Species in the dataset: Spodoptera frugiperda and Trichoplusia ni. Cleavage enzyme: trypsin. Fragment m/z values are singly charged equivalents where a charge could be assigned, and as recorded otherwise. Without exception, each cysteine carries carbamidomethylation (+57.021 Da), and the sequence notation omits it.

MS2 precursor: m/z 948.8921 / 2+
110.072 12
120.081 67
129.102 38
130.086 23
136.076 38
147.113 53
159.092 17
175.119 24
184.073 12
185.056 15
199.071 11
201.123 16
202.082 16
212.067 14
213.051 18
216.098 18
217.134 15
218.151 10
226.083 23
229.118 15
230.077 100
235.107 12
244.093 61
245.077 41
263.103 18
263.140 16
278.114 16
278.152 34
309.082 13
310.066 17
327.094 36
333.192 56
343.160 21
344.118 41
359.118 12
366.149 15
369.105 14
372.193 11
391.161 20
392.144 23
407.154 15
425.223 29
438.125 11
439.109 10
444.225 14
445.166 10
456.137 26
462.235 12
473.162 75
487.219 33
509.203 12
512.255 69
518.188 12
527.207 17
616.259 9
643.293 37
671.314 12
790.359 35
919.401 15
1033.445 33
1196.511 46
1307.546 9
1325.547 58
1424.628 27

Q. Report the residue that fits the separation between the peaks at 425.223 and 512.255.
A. The separation is 87.032, consistent with serine (S) at residue mass 87.032.

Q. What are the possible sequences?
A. NDNEVEYNEFMSFMK
Match confidence: 99%
Runners-up: none

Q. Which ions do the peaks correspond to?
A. 120.081 -> Imm-F; 129.102 -> y1-H2O; 130.086 -> y1-NH3; 136.076 -> Imm-Y; 147.113 -> y1; 201.123 -> internal EV-CO; 202.082 -> a2; 212.067 -> b2-H2O; 213.051 -> b2-NH3; 216.098 -> internal NE-CO; 226.083 -> internal NE-H2O; 229.118 -> internal EV; 230.077 -> b2; 235.107 -> internal SF; 244.093 -> internal NE; 278.114 -> internal YN; 278.152 -> y2; 327.094 -> b3-NH3; 343.160 -> internal NEV; 344.118 -> b3; 359.118 -> internal DNE; 366.149 -> internal FMS; 391.161 -> internal NEF; 407.154 -> internal EYN; 425.223 -> y3; 445.166 -> a4; 456.137 -> b4-NH3; 473.162 -> b4; 512.255 -> y4; 643.293 -> y5; 790.359 -> y6; 919.401 -> y7; 1033.445 -> y8; 1196.511 -> y9; 1307.546 -> y10-H2O; 1325.547 -> y10; 1424.628 -> y11

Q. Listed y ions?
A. y1, y2, y3, y4, y5, y6, y7, y8, y9, y10 and y11.